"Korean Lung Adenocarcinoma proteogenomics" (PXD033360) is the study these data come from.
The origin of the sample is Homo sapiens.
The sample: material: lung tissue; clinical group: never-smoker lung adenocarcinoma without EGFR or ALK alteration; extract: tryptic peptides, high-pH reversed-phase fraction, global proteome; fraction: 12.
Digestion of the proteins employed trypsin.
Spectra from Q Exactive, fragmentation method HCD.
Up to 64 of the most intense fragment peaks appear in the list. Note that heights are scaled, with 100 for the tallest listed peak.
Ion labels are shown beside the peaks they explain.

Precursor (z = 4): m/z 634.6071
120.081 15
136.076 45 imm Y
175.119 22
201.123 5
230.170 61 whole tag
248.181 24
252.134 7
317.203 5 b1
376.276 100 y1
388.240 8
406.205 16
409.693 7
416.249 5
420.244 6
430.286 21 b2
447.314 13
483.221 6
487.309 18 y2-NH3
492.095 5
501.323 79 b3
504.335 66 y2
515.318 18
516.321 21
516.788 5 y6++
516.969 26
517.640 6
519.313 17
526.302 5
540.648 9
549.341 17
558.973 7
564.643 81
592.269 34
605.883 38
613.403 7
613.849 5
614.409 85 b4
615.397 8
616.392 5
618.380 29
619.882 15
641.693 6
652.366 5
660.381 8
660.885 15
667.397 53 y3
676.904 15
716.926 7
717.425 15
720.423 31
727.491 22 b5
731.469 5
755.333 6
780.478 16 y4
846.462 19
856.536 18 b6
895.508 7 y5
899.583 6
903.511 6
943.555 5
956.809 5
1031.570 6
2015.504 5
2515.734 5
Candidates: {"[TMT6plex]-SLAILESM[Oxidation]VLNSHDLYQK[TMT6plex]": "90%"}
Modified residues: a TMT 6/10/11-plex tag on the N-terminus, oxidation on M8 and a TMT 6/10/11-plex tag on K18
Calculated monoisotopic mass: 2534.3820 Da
Precursor mass error: +6.8 ppm
Backbone bonds with an ion: 12 of 17
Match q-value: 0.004
Protein match: Engulfment and cell motility protein 1 (ELMO1, Q92556)
Position in protein: 201-218
Measured neutral mass: 2534.399 Da
Residues whose order the peaks leave open: S7-S12